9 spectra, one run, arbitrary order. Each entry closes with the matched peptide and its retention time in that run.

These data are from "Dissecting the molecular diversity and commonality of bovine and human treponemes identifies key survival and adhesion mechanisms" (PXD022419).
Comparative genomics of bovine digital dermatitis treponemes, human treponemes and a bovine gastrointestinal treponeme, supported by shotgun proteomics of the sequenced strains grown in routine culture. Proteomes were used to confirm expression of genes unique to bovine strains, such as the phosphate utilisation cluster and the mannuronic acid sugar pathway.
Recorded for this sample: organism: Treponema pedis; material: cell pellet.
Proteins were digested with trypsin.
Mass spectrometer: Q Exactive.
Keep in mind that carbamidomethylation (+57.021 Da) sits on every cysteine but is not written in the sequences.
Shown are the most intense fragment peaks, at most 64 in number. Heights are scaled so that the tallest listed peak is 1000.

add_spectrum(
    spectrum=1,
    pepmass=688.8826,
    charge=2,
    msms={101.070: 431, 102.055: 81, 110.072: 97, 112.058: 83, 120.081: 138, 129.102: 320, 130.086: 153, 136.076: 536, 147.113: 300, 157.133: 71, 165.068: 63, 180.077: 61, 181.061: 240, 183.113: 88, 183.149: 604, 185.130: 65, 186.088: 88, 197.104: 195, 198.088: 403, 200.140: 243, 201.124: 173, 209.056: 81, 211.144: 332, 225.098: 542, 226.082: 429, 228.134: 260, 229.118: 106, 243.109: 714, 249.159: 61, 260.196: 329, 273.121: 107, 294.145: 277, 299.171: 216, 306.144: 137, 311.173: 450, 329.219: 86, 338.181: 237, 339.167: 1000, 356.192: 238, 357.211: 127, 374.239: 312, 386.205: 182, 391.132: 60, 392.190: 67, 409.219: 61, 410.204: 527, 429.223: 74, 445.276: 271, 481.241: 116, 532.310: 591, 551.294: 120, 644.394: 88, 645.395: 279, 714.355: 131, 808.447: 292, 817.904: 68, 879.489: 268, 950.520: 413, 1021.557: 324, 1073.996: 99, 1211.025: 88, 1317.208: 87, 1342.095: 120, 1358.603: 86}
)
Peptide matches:
- QNLAAAYISANLK (prob. 0.99)
Assigned peaks: a1 101.07; y1-18 129.10; y1-17 130.09; imm Y 136.08; y1 147.11; int LA-28 157.13; int IS-18 183.11; int LA 185.13; int AN 186.09; int NL-28 200.14; int IS 201.12; b2-18 225.10; b2-17 226.08; int NL 228.13; b2 243.11; y2 260.20; int SAN 273.12; int NLA 299.17; int AAY 306.14; b3-18 338.18; b3-17 339.17; b3 356.19; y3-17 357.21; y3 374.24; int ISAN 386.21; b4-18 409.22; b4-17 410.20; y4 445.28; b5-17 481.24; y5 532.31; b6-18 551.29; y6 645.40; b7-18 714.36; y7 808.45; y8 879.49; y9 950.52; y10 1021.56
RT (min): 49.5

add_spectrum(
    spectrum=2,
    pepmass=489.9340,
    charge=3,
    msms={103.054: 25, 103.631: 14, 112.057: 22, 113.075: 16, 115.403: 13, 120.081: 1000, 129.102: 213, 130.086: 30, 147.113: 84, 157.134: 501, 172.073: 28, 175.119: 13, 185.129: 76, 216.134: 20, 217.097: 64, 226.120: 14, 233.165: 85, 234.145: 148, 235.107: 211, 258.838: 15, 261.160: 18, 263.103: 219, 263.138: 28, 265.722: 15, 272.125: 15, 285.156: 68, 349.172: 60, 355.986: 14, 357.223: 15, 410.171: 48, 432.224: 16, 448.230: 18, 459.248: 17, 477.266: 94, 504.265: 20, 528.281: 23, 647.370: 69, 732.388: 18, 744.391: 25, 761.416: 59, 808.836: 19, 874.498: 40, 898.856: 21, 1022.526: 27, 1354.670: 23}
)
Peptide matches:
- ALFDFLNGIKDSK (prob. 0.99)
Assigned peaks: imm F 120.08; y1-18 129.10; y1-17 130.09; y1 147.11; a2 157.13; int NG 172.07; b2 185.13; y2-18 216.13; int LF-28 233.17; y2 234.15; int FD-28 235.11; int LF 261.16; int FD 263.10; int LNG 285.16; y3 349.17; int FDF 410.17; int FLNG 432.22; y4 477.27; y6 647.37; y7-17 744.39; y7 761.42; y8 874.50
RT (min): 59.7

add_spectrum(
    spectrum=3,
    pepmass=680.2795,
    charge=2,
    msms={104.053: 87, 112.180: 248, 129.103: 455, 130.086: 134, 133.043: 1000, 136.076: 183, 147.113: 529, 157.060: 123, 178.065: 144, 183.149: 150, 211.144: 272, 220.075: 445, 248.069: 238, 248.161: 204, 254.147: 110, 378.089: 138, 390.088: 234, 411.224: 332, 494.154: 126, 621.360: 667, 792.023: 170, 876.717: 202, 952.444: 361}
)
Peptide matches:
- CSCCGNPLYTK (prob. 0.99)
Assigned peaks: y1-18 129.10; y1-17 130.09; a1 133.04; imm Y 136.08; y1 147.11; int PL-28 183.15; int PL 211.14; a2 220.08; b2 248.07; y2 248.16; int CCG 378.09; b3-18 390.09; y3 411.22; y5 621.36
RT (min): 27.1

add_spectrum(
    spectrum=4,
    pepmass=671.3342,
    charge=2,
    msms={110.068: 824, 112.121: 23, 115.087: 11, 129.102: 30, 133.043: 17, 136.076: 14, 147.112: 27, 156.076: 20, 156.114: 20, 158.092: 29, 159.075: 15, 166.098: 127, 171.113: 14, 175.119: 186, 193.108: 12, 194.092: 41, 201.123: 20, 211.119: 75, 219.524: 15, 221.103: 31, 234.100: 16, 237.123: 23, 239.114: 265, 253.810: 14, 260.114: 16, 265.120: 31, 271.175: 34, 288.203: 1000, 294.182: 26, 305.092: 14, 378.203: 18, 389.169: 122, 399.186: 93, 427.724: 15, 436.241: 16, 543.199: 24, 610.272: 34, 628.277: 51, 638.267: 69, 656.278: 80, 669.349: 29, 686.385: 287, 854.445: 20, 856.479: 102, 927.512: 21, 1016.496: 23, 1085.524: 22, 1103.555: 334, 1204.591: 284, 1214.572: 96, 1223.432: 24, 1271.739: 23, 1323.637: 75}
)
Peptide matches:
- HTSCGIPSVDIR (prob. 0.99)
Assigned peaks: imm C(cam) 133.04; y1-17 158.09; int GI 171.11; y1 175.12; a2 211.12; b2-18 221.10; b2 239.11; y2-17 271.18; y2 288.20; int SCG 305.09; int PSVD 399.19; b5 543.20; b6-18 638.27; b6 656.28; y6-17 669.35; y6 686.39; y8 856.48; y10 1103.56; y11 1204.59
RT (min): 32.6

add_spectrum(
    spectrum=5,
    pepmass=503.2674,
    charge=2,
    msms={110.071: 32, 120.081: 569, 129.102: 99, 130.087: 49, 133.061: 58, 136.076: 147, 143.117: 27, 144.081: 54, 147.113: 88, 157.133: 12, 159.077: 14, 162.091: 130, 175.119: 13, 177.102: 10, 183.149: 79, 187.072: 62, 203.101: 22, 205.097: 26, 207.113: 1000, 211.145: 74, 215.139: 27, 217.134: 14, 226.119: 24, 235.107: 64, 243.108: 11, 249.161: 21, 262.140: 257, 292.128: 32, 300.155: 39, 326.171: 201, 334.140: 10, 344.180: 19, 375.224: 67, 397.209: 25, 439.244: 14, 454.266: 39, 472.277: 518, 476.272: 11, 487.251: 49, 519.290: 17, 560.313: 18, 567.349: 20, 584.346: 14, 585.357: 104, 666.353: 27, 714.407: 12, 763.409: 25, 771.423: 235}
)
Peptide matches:
- SFGELPLDK (prob. 0.99)
Assigned peaks: imm F 120.08; y1-18 129.10; y1-17 130.09; y1 147.11; int GE-28 159.08; int FG-28 177.10; int LP-28 183.15; int GE 187.07; int FG 205.10; a2 207.11; int LP 211.15; b2 235.11; y2 262.14; b3 292.13; int GEL 300.16; int PLD 326.17; int FGE 334.14; y3 375.22; int GELP 397.21; y4-18 454.27; y4 472.28; y5-18 567.35; y5 585.36; y6 714.41; y7 771.42
RT (min): 43.1

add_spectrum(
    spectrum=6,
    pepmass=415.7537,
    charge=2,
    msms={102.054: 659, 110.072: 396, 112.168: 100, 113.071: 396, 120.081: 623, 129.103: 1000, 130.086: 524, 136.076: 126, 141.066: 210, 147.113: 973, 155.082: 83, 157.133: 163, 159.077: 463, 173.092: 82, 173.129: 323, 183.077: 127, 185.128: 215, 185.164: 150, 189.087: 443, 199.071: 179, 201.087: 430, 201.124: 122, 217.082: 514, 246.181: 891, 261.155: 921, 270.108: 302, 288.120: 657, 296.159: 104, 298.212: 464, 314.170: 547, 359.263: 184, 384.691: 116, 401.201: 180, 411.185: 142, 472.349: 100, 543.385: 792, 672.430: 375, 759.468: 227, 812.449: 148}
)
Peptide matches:
- ASEALLVK (prob. 0.99)
Assigned peaks: imm E 102.05; y1-18 129.10; y1-17 130.09; b2-18 141.07; y1 147.11; b2 159.08; y2 246.18; b3-18 270.11; b3 288.12; int EAL-18 296.16; int ALL 298.21; int EAL 314.17; y3 359.26; int SEAL 401.20; y4 472.35; y5 543.39; y6 672.43; y7 759.47
RT (min): 28.1

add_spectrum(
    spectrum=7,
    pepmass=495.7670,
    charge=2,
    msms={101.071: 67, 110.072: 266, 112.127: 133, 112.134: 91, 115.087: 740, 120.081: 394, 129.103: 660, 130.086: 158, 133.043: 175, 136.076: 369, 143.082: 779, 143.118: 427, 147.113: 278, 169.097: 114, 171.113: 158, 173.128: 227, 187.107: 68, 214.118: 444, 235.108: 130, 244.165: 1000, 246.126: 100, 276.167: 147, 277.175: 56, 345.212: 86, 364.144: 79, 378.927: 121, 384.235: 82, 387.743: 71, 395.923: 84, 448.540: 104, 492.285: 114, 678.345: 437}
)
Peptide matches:
- AAAVADFTPK (prob. 0.99)
Assigned peaks: a2 115.09; imm F 120.08; y1-18 129.10; y1-17 130.09; b2 143.08; int AV-28 143.12; y1 147.11; int AV 171.11; b3 214.12; y2 244.17; y3 345.21; y4 492.29; y6 678.35
RT (min): 32.3

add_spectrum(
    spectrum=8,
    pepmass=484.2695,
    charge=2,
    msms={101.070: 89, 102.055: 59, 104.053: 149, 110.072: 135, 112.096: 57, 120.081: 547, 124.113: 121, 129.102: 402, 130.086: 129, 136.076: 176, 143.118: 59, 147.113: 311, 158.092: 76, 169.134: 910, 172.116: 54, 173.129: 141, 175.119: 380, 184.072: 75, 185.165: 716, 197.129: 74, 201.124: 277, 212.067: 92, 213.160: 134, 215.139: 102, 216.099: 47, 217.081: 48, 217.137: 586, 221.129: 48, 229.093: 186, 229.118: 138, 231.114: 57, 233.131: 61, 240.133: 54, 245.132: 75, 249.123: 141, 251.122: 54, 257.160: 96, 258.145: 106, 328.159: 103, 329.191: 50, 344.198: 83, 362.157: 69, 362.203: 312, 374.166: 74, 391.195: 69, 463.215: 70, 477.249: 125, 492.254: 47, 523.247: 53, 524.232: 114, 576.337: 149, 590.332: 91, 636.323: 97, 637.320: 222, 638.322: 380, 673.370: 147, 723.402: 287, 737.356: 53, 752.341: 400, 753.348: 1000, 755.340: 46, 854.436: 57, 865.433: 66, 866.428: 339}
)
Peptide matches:
- IMFTISQK (prob. 0.99)
Assigned peaks: imm Q 101.07; imm M 104.05; imm F 120.08; y1-18 129.10; y1-17 130.09; y1 147.11; a2 217.14; b2 245.13; y2-18 257.16; y2-17 258.15; y3 362.20; y5 576.34; y6 723.40; y7 854.44
RT (min): 40.0

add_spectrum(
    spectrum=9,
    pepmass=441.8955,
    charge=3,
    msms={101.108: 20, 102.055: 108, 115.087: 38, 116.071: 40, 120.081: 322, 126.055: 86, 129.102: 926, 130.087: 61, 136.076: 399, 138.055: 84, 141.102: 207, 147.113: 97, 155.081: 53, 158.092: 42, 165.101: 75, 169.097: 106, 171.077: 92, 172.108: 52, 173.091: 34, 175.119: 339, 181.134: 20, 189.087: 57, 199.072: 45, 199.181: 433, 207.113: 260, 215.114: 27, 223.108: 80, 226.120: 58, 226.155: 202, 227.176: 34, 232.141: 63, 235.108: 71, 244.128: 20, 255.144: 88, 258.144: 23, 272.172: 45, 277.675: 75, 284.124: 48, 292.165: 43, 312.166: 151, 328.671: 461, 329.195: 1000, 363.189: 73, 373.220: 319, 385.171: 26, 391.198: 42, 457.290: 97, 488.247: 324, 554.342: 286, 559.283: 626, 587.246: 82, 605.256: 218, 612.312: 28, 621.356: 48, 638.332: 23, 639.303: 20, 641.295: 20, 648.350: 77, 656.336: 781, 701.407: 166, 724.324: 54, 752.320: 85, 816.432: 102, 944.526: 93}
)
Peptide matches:
- ESYKDFPKPGR (prob. 0.99)
Assigned peaks: imm K 101.11; a1 102.06; imm F 120.08; imm Y 136.08; y1-17 158.09; y3(2+) 165.10; y1 175.12; a2 189.09; b2-18 199.07; y2-17 215.11; y2 232.14; y5(2+) 277.68; y3-17 312.17; y3 329.20; int KDF 391.20; y4 457.29; y5 554.34; b5-18 605.26; y6 701.41; b6-18 752.32; y7 816.43; y8 944.53
Probable co-eluting peptide: LIPADTPR [z=2] - b2 227.18; y2 272.17; y3 373.22; y4 488.25; y5 559.28; y6 656.34
RT (min): 26.7